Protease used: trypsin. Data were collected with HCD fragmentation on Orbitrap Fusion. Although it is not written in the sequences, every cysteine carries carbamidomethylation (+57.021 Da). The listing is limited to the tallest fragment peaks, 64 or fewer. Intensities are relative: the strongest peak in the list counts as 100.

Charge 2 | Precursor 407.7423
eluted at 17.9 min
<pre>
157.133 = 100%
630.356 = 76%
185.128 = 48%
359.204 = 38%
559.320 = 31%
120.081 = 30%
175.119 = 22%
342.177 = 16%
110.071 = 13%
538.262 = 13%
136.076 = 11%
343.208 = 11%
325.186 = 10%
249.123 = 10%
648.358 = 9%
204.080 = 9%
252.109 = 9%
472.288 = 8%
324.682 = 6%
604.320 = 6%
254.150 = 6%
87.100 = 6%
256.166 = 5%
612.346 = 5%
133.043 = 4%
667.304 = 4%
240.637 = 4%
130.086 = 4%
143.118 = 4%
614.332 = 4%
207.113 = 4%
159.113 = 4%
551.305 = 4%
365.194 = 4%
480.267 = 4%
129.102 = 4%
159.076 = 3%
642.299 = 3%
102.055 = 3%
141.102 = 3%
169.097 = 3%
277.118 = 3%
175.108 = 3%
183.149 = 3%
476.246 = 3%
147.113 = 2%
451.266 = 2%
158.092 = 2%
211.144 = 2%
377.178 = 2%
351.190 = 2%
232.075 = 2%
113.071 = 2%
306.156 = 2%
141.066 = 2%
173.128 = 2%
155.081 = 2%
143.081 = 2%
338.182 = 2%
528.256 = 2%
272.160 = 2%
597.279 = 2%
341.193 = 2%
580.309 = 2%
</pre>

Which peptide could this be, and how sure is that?
ALASIPSR (0.99)

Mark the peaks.
141.066 int AS-H2O
157.133 a2
158.092 y1-NH3
159.076 int AS
175.119 y1
183.149 int IP-CO
185.128 b2
211.144 int IP
254.150 int LAS-H2O
256.166 b3
272.160 int LAS
325.186 b4-H2O
341.193 y3-H2O
342.177 y3-NH3
359.204 y3
472.288 y4
559.320 y5
612.346 y6-H2O
630.356 y6